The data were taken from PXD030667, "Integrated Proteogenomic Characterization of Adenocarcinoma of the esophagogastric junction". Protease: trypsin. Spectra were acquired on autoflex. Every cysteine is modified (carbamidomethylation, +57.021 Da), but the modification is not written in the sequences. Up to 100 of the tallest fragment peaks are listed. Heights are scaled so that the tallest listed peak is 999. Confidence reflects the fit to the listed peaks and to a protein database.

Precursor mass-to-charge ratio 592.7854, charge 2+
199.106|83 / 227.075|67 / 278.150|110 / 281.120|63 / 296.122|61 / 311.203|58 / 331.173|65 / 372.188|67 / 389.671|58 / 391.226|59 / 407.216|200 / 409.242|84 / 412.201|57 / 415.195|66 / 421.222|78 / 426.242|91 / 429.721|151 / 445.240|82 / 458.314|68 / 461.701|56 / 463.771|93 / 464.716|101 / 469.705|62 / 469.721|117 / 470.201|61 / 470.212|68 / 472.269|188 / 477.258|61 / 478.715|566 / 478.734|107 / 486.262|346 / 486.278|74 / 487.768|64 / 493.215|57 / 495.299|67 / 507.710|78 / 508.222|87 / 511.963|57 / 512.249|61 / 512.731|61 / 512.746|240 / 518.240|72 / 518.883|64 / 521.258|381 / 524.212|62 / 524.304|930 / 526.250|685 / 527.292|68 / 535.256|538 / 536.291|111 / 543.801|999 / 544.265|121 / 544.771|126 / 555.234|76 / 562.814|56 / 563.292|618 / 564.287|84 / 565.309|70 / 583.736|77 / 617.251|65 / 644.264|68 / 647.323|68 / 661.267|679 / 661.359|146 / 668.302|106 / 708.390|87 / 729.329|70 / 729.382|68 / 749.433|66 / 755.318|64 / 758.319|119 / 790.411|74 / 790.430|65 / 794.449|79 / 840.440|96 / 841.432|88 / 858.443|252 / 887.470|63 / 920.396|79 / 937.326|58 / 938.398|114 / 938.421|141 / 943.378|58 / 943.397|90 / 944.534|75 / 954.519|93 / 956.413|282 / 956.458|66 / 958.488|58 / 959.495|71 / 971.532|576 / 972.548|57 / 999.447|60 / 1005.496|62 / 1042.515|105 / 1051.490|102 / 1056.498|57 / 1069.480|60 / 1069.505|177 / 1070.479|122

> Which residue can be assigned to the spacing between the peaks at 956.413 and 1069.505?
The distance between the peaks is 113.092, which fits the residue mass of leucine or isoleucine (L/I), 113.084.

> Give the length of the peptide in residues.
The peptide has 10 residues.

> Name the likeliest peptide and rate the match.
KLS[+79.9663]DHPPTLP
Assignment confidence: 0.99
Lower-ranked matches: none close

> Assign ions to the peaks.
524.30: y5+, 661.36: y6+, 943.40: y8+, 524.21: b4+, 661.27: b5+, 758.32: b6+, 956.41: b8+, 478.72: b8++, 1069.51: b9+, 535.26: b9++, 409.24: y4-H2O+, 958.49: y9-H3PO4+, 311.20: b3-H3PO4+, 426.24: b4-H3PO4+, 563.29: b5-H3PO4+, 858.44: b8-H3PO4+, 938.42: b8-H2O+, 429.72: b8-H3PO4++, 469.71: b8-H2O++, 470.20: b8-NH3++, 971.53: b9-H3PO4+, 1051.49: b9-H2O+, 486.26: b9-H3PO4++, 526.25: b9-H2O++, 543.80: parent-H3PO4++, 199.11: int PT, 470.21: b8-H2O++ 13C

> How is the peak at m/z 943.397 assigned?
Peak at m/z 943.397, assigned y8+: the last 8 residues (SDHPPTLP), charge 1+.

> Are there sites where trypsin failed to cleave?
Number missed: 1, directly after K1.

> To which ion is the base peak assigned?
The ion observed at m/z 543.801 is parent-H3PO4++. It represents the whole peptide after loss of phosphoric acid.